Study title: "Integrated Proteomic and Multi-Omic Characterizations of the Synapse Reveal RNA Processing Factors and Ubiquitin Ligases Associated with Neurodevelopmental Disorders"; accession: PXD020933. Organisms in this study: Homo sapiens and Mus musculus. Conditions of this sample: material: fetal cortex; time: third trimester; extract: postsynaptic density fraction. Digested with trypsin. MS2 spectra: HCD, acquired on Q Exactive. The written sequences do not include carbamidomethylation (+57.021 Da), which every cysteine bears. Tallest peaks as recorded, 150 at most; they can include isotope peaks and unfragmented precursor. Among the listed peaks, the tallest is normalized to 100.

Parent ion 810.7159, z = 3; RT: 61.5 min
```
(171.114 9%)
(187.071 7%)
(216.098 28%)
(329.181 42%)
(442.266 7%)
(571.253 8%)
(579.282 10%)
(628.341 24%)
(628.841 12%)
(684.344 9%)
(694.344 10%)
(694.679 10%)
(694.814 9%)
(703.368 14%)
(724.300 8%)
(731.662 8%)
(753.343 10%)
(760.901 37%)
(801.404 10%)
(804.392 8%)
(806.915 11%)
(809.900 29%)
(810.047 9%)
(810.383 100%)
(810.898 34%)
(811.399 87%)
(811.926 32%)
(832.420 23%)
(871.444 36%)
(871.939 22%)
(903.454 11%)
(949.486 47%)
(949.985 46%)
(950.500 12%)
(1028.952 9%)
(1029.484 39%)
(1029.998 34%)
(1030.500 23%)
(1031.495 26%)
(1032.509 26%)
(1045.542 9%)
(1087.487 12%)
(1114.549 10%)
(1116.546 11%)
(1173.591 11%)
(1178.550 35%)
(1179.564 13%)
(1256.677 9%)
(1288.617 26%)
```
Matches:
1. GEWCGVELDEPLGKNDGAVAGTR (90%)
Modified residues: only the fixed ones
Formula: C102H160N30O37S
Precursor error: -0.9 ppm
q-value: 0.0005
Measured neutral mass: 2429.126 Da
Stretches of unproven order: G1-E2, G5-V6, L8-E10, P11-L12, G13-R23
Peaks accounted for: 187.071 (b(2)), 329.181 (internal VAGT), 628.341 (y(13)^2+), 628.841 (y(13)^2+ iso1), 684.344 (y(14)-NH3^2+), 806.915 (y(16)^2+), 871.444 (y(17)^2+), 871.939 (y(17)^2+ iso1), 949.486 (y(19)^2+), 949.985 (y(19)^2+ iso1), 1029.484 (y(20)^2+), 1045.542 (y(11)), 1178.550 (y(22)-NH3^2+)